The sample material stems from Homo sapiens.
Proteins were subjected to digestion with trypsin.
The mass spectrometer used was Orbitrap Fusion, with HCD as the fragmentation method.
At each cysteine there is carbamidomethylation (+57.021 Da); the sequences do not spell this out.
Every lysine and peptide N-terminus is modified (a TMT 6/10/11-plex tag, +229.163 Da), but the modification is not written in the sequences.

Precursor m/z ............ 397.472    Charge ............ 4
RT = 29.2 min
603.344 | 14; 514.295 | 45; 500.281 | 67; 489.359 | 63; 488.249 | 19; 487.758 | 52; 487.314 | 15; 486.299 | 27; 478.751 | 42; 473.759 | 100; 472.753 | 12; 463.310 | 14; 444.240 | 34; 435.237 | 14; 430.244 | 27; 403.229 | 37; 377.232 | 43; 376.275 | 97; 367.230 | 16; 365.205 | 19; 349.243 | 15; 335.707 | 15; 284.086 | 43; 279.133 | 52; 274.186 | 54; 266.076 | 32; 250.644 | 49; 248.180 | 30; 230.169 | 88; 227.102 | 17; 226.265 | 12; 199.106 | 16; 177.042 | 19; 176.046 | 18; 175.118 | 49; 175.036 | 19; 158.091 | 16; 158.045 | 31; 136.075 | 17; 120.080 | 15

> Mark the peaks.
158.091 = y1-NH3, 175.118 = y1, 230.169 = intact tag, 250.644 = y4^2, 274.186 = y2, 365.205 = b4^2, 403.229 = y3, 435.237 = b6-H2O^2, 444.240 = b6^2, 478.751 = b7-H2O^2, 487.758 = b7^2, 500.281 = y4

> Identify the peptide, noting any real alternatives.
DRVEASSLPEVR
Confidence: 0.99

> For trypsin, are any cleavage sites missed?
1 found, after R2.

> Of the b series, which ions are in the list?
b4, b6 and b7.

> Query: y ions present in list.
y1, y2, y3 and y4.